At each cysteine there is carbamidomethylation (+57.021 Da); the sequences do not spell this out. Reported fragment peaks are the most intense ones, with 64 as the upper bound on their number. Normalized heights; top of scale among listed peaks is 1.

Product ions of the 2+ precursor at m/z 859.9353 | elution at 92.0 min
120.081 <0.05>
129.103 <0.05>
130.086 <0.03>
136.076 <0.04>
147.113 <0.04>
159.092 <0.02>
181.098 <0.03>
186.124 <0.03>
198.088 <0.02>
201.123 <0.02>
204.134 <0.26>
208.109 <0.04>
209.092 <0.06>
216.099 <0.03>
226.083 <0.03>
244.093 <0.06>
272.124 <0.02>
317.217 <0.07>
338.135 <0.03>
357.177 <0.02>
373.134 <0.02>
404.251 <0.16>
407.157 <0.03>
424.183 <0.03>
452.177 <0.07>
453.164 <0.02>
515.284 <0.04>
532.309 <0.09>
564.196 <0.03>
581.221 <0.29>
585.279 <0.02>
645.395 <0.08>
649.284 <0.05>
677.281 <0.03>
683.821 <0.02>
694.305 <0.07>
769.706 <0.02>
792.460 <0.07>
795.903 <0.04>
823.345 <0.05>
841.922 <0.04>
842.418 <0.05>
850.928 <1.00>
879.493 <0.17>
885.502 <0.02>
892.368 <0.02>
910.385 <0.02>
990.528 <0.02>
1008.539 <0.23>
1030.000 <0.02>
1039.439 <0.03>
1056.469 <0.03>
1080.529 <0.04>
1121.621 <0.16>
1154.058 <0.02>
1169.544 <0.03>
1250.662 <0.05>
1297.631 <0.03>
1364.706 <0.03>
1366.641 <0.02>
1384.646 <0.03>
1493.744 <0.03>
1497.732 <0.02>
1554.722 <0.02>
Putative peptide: QPENELESFLQSIGK 99%
Elemental formula: C75H119N19O27 | Mass error: +2.2 ppm | Intensity explained: 85% | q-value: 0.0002 | Taxon: Pristionchus pacificus | Observed mass: 1717.856 Da | Order not fixed by the main ion series: none
Matched peaks: 850.928 [prec-H2O^2+], 581.221 [b5-NH3], 204.134 [y2], 1008.539 [y9], 879.493 [y8], 404.251 [y4], 1121.621 [y10], 532.309 [y5], 645.395 [y6], 317.217 [y3], 452.177 [b4-NH3], 694.305 [b6-NH3], 792.460 [y7], 209.092 [b2-NH3], 244.093 [internal EN], 129.103 [y1-H2O], 1250.662 [y11], 120.081 [immonium F], 823.345 [b7-NH3], 147.113 [y1], 208.109 [b2-H2O], 795.903 [y14^2+], 515.284 [y5-NH3], 1493.744 [y13], 1364.706 [y12], 130.086 [y1-NH3], 338.135 [b3-NH3], 1056.469 [b9-H2O], 1384.646 [b12-H2O], 1169.544 [b10-H2O], 216.099 [internal QS], 186.124 [y2-H2O], 226.083 [internal EN-H2O], 198.088 [internal QS-H2O], 373.134 [internal ENE], 1497.732 [b13-H2O], 990.528 [y9-H2O], 201.123 [internal SI], 910.385 [b8-NH3], 357.177 [internal NEL]

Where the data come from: Organisms in this study: Caenorhabditis briggsae and Pristionchus pacificus. Recorded for this sample: material: whole animals (gravid adults); genotype: wild type; treatment: IgG control (rabbit IgG); time: adult; extract: immunoprecipitation. Proteolytic enzyme: trypsin. Note that the data were acquired on Q Exactive Plus with HCD fragmentation.